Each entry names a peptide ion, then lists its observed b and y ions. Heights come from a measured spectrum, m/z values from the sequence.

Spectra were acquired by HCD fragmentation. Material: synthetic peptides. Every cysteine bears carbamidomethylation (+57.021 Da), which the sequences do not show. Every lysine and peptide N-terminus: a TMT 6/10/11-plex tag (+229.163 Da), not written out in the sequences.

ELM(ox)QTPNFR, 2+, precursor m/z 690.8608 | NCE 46
175.119	76	y1
322.187	36	y2
359.213	100	b1
436.230	4	y3
472.297	51	b2
533.283	64	y4
619.332	6	b3
634.331	7	y5
747.391	4	b4
762.389	11	y6

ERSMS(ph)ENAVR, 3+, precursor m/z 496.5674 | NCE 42
175.119	100	y1
258.161	30	b2^2
274.187	13	y2
301.677	18	b3^2
345.224	18	y3
359.213	11	b1
367.197	5	b4^2
459.267	41	y4
572.239	7	b7^2
588.310	16	y5

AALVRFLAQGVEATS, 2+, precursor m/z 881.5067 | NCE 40
106.050	3	y1
207.098	28	y2
278.135	1	y3
301.207	42	b1
372.244	39	b2
485.328	51	b3
500.829	11	b7^2
536.347	11	b8^2
584.397	29	b4
600.377	38	b9^2
628.887	100	b10^2
678.422	54	b11^2
691.326	1	y7
740.498	7	b5
742.943	84	b12^2
778.462	15	b13^2
828.985	3	b14^2
887.566	4	b6
1000.651	5	b7
1071.688	9	b8
1178.616	3	y11
1199.746	6	b9
1256.768	14	b10
1277.685	3	y12
1355.836	3	b11
1390.769	3	y13
1461.806	4	y14
1484.879	5	b12

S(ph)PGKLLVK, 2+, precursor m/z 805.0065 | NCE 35
376.276	42	y1
397.169	28	b1
475.344	13	y2
529.889	4	y5^2
551.243	1	b3
558.399	2	y6^2
567.838	1	b6^2
588.428	15	y3
606.926	100	y7^2
617.372	3	b7^2
701.512	13	y4
908.501	2	b4
1058.770	5	y5
1115.792	4	y6
1212.844	22	y7

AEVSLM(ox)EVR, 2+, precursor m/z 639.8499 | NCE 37
175.119	48	y1
274.187	100	y2
301.207	26	b1
403.230	5	y3
430.250	35	b2
529.318	32	b3
616.350	57	b4
729.434	53	b5
876.470	9	b6
1005.512	12	b7
1104.581	6	b8

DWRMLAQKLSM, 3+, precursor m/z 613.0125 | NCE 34
150.058	5	y1
237.090	9	y2
344.192	17	b3^2
345.197	77	b1
409.713	4	b4^2
466.255	5	b5^2
501.773	6	b6^2
531.276	4	b2
565.803	6	b7^2
707.432	11	y4
746.920	100	y10^2
835.491	9	y5
906.528	9	y6
1002.539	2	b6
1019.612	5	y7
1130.598	2	b7
1150.653	2	y8

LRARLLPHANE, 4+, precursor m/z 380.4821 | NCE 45
148.060	29	y1
242.836	100	b4^3
250.181	20	b2^2
262.103	4	y2
280.531	45	b5^3
285.700	3	b3^2
318.225	30	b6^3
350.576	73	b7^3
363.750	89	b4^2
396.263	7	b8^3
420.292	36	b5^2
476.835	20	b6^2
499.355	4	b2
525.361	27	b7^2
570.393	7	b3
726.494	3	b4
839.578	2	b5

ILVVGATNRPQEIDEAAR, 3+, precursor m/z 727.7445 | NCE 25
175.119	26	y1
246.156	2	y2
317.193	27	y3
343.254	32	b1
446.236	80	y4
456.338	14	b2
514.754	9	y9^2
555.407	16	b3
561.263	3	y5
577.366	35	b9^2
592.805	3	y10^2
649.826	2	y11^2
654.475	12	b4
674.347	10	y6
700.350	4	y12^2
711.497	4	b5
754.443	15	b12^2
764.379	18	y14^2
782.534	5	b6
803.389	2	y7
810.985	6	b13^2
813.913	20	y15^2
863.448	16	y16^2
868.499	100	b14^2
883.581	3	b7
919.990	43	y17^2
933.020	29	b15^2
968.539	12	b16^2
1004.057	21	b17^2
1028.501	16	y9

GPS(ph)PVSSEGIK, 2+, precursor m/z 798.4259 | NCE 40
287.192	84	b1
376.276	100	y1
384.244	15	b2
489.360	13	y2
546.381	54	y3
675.424	14	y4
747.364	4	b5
762.456	18	y5
849.488	32	y6
948.556	3	y7
1045.609	30	y8

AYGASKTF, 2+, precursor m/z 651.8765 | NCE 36
301.207	80	b1
464.271	41	b2
518.813	32	b6^2
521.292	29	b3
569.337	24	b7^2
592.329	40	b4
624.392	18	y3
679.361	19	b5
711.424	34	y4
782.461	23	y5
839.482	72	y6
1002.546	100	y7

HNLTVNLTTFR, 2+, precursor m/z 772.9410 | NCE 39
175.119	100	y1
322.187	16	y2
367.229	80	b1
423.235	18	y3
454.761	56	b6^2
481.272	64	b2
511.303	18	b7^2
524.283	13	y4
594.356	53	b3
637.367	16	y5
695.404	38	b4
794.472	29	b5
908.515	53	b6
951.526	58	y8
1021.599	20	b7
1064.610	38	y9
1178.653	84	y10

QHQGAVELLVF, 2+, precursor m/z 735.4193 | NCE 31
166.086	2	y1
265.155	3	y2
358.229	1	b1
376.206	13	b5^2
425.740	14	b6^2
490.262	100	b7^2
495.288	3	b2
546.804	67	b8^2
603.346	8	b9^2
623.346	3	b3
652.880	2	b10^2
680.368	1	b4
751.405	5	b5
850.473	4	b6
979.516	8	b7
1092.600	7	b8
1205.684	4	b9

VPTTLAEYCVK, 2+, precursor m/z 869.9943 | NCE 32
329.239	100	b1
376.276	28	y1
426.291	1	b2
475.344	11	y2
527.339	3	b3
628.387	5	b4
635.375	19	y3
705.879	6	y10^2
741.471	6	b5
798.438	21	y4
812.508	5	b6
927.481	13	y5
941.551	8	b7
998.518	17	y6
1104.614	4	b8
1111.602	6	y7
1212.650	5	y8
1264.645	3	b9
1313.697	3	y9
1363.713	2	b10
1410.750	63	y10